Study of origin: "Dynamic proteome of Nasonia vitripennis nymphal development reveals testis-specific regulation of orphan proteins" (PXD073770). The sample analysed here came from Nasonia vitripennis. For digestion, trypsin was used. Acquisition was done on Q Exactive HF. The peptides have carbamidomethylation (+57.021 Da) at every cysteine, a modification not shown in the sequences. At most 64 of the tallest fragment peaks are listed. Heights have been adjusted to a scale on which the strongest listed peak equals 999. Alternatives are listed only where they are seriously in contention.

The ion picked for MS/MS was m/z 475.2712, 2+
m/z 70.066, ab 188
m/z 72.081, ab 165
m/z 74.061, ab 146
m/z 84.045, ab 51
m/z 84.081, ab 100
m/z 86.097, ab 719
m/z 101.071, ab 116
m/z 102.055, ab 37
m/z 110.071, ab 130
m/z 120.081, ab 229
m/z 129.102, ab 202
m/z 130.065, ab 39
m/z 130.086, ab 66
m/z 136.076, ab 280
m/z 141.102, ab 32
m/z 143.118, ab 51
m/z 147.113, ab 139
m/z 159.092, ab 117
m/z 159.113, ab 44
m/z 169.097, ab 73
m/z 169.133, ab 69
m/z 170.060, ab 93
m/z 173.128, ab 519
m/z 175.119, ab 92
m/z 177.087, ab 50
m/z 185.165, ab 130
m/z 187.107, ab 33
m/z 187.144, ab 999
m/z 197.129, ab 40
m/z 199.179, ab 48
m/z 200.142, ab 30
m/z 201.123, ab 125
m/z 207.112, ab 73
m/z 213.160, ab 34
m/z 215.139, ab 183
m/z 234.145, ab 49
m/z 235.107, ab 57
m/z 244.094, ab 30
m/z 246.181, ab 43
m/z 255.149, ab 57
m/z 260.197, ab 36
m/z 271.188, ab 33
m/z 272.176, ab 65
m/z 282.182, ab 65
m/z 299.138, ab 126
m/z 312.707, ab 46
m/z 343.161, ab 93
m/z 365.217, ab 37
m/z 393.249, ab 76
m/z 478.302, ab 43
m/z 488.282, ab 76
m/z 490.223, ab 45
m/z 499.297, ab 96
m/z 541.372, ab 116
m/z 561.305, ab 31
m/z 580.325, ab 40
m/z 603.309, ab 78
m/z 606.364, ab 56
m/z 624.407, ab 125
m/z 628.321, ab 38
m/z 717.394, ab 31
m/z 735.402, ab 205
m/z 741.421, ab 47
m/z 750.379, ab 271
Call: TIENVFVK
ID confidence: 99%
Calculated monoisotopic mass: 948.5280 Da; Precursor mass error: -0.2 ppm; Cleavages seen: 5 of 7; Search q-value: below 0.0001; From protein: Very long-chain fatty acid transport protein (A0A7M7TCC7); Protein positions: 480-487; Protein's organism: Nasonia vitripennis; Neutral mass: 948.528 Da; Residues whose order the peaks leave open: T1-I2, N4-V5
Interpreted peaks:
m/z 70.066, ab 188, label unknown
m/z 72.081, ab 165, label imm. V
m/z 74.061, ab 146, label a1+
m/z 84.045, ab 51, label imm. E-H2O
m/z 84.081, ab 100, label imm. K-NH3
m/z 86.097, ab 719, label imm. L/I
m/z 101.071, ab 116, label unknown
m/z 102.055, ab 37, label imm. E
m/z 110.071, ab 130, label unknown
m/z 120.081, ab 229, label imm. F
m/z 129.102, ab 202, label y1-H2O+
m/z 130.065, ab 39, label unknown
m/z 130.086, ab 66, label y1-NH3+
m/z 136.076, ab 280, label unknown
m/z 141.102, ab 32, label unknown
m/z 143.118, ab 51, label unknown
m/z 147.113, ab 139, label y1+
m/z 159.092, ab 117, label unknown
m/z 159.113, ab 44, label unknown
m/z 169.097, ab 73, label unknown
m/z 169.133, ab 69, label unknown
m/z 170.060, ab 93, label unknown
m/z 173.128, ab 519, label unknown
m/z 175.119, ab 92, label unknown
m/z 177.087, ab 50, label unknown
m/z 185.165, ab 130, label unknown
m/z 187.107, ab 33, label unknown
m/z 187.144, ab 999, label a2+
m/z 197.129, ab 40, label b2-H2O+
m/z 199.179, ab 48, label unknown
m/z 200.142, ab 30, label unknown
m/z 201.123, ab 125, label unknown
m/z 207.112, ab 73, label unknown
m/z 213.160, ab 34, label unknown
m/z 215.139, ab 183, label b2+
m/z 234.145, ab 49, label unknown
m/z 235.107, ab 57, label unknown
m/z 244.094, ab 30, label internal-EN
m/z 246.181, ab 43, label y2+
m/z 255.149, ab 57, label unknown
m/z 260.197, ab 36, label unknown
m/z 271.188, ab 33, label unknown
m/z 272.176, ab 65, label unknown
m/z 282.182, ab 65, label unknown
m/z 299.138, ab 126, label unknown
m/z 312.707, ab 46, label unknown
m/z 343.161, ab 93, label internal-ENV
m/z 365.217, ab 37, label unknown
m/z 393.249, ab 76, label y3+
m/z 478.302, ab 43, label unknown
m/z 488.282, ab 76, label unknown
m/z 490.223, ab 45, label unknown
m/z 499.297, ab 96, label unknown
m/z 541.372, ab 116, label unknown
m/z 561.305, ab 31, label unknown
m/z 580.325, ab 40, label unknown
m/z 603.309, ab 78, label unknown
m/z 606.364, ab 56, label y5+
m/z 624.407, ab 125, label unknown
m/z 628.321, ab 38, label unknown
m/z 717.394, ab 31, label y6-H2O+
m/z 735.402, ab 205, label y6+
m/z 741.421, ab 47, label unknown
m/z 750.379, ab 271, label unknown